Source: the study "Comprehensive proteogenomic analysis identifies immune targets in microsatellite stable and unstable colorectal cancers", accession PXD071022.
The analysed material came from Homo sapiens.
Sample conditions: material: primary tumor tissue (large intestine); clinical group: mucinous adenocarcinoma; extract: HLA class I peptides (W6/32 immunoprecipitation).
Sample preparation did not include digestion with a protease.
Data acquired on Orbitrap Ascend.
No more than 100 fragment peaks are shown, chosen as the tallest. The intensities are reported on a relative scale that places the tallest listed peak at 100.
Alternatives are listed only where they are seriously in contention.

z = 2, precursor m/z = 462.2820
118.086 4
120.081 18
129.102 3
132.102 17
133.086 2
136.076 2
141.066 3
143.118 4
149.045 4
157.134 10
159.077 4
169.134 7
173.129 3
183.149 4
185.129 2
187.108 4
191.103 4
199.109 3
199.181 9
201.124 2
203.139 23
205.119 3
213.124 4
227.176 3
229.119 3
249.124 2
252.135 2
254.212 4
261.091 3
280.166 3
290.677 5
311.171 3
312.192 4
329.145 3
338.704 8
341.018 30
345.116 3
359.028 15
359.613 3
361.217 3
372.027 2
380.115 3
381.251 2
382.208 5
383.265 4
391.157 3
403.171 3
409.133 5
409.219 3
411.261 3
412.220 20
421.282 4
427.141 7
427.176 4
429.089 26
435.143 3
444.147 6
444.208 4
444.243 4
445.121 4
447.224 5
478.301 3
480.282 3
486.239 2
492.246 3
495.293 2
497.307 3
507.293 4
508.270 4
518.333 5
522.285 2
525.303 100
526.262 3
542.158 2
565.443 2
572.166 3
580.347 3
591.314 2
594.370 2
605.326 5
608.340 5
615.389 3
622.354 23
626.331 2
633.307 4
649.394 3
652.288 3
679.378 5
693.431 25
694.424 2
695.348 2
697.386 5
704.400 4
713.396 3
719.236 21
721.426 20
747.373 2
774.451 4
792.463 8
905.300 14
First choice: IPTVNPVAI
Certainty: very high, 98%
Other possibilities: none
Mods: none
Elemental formula: C43H74N10O12
Calculated mass: 922.5488 Da
Intensity explained: 43%
Backbone bonds with an ion: 6 of 8
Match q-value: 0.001
Protein match: RNA-binding protein 47 (RBM47, A0AV96)
Protein positions: 431-439
Taxon: Homo sapiens
Measured neutral mass: 922.549 Da
Labelled peaks:
525.303  b5
693.431  a7
622.354  b6
203.139  y2
412.220  PTVN internal
721.426  b7
132.102  y1
792.463  b8
382.208  NPVA internal
608.340  PTVNPV internal
605.326  b6-NH3
312.192  b3
704.400  b7-NH3
183.149  a2
507.293  b5-H2O
774.451  b8-H2O
383.265  a4
311.171  VNP internal
411.261  b4
497.307  a5
381.251  y4-H2O
185.129  y2-H2O